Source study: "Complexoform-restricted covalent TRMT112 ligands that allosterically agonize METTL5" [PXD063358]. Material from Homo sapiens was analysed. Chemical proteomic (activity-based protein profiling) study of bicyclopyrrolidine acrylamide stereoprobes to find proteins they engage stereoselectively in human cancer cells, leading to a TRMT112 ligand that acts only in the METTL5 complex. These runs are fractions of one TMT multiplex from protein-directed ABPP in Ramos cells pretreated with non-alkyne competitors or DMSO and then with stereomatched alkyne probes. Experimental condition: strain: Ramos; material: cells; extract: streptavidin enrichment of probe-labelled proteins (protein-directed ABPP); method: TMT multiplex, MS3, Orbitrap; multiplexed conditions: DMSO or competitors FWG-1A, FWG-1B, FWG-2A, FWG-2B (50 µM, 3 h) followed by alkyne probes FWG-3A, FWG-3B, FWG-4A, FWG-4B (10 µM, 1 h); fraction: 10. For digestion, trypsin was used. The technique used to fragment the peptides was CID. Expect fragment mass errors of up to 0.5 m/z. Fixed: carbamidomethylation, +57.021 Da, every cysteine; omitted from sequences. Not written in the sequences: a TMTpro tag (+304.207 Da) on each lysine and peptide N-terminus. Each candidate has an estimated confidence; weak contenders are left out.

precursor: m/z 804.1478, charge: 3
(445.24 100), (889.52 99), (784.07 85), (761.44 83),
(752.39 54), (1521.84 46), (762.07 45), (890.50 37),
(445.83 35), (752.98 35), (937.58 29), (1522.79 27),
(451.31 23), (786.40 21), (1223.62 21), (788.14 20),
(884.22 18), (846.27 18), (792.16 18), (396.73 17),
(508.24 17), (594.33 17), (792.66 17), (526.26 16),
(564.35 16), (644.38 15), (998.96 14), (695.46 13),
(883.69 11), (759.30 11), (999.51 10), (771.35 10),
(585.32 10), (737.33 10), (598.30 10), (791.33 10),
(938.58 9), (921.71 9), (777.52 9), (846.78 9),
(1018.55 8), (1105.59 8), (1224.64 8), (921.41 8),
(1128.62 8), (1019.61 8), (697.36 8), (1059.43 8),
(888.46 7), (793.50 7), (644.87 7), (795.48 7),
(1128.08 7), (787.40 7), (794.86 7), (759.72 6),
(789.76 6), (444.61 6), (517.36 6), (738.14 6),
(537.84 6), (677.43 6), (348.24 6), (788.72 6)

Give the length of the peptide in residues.
A total of 17 residues.

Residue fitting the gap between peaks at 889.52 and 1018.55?
The match is glutamate (E): gap 129.03, residue mass 129.04.

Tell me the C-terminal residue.
K, lysine.

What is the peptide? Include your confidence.
HIIGLVPASISEPPPFK 99%

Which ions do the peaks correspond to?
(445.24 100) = y5 2+, (889.52 99) = y5, (784.07 85) = unknown, (761.44 83) = b12 2+,
(752.39 54) = b12-H2O 2+, (1521.84 46) = b12, (762.07 45) = unknown, (890.50 37) = y5 13C,
(445.83 35) = unknown, (752.98 35) = unknown, (937.58 29) = b6, (1522.79 27) = b12 13C,
(451.31 23) = y1, (786.40 21) = unknown, (1223.62 21) = unknown, (788.14 20) = unknown,
(884.22 18) = unknown, (846.27 18) = unknown, (792.16 18) = unknown, (396.73 17) = y4 2+,
(508.24 17) = unknown, (594.33 17) = unknown, (792.66 17) = unknown, (526.26 16) = unknown,
(564.35 16) = unknown, (644.38 15) = b10-H2O 2+ or y9-H2O 2+, (998.96 14) = unknown, (695.46 13) = y3,
(883.69 11) = unknown, (759.30 11) = unknown, (999.51 10) = unknown, (771.35 10) = unknown,
(585.32 10) = unknown, (737.33 10) = y11 2+, (598.30 10) = y2, (791.33 10) = unknown,
(938.58 9) = b6 13C, (921.71 9) = unknown, (777.52 9) = unknown, (846.78 9) = unknown,
(1018.55 8) = y6, (1105.59 8) = y7, (1224.64 8) = unknown, (921.41 8) = unknown,
(1128.62 8) = unknown, (1019.61 8) = unknown, (697.36 8) = unknown, (1059.43 8) = unknown,
(888.46 7) = unknown, (793.50 7) = unknown, (644.87 7) = unknown, (795.48 7) = unknown,
(1128.08 7) = unknown, (787.40 7) = unknown, (794.86 7) = unknown, (759.72 6) = unknown,
(789.76 6) = unknown, (444.61 6) = unknown, (517.36 6) = unknown, (738.14 6) = unknown,
(537.84 6) = unknown, (677.43 6) = y3-H2O, (348.24 6) = y3 2+, (788.72 6) = unknown

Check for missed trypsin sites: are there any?
No, none.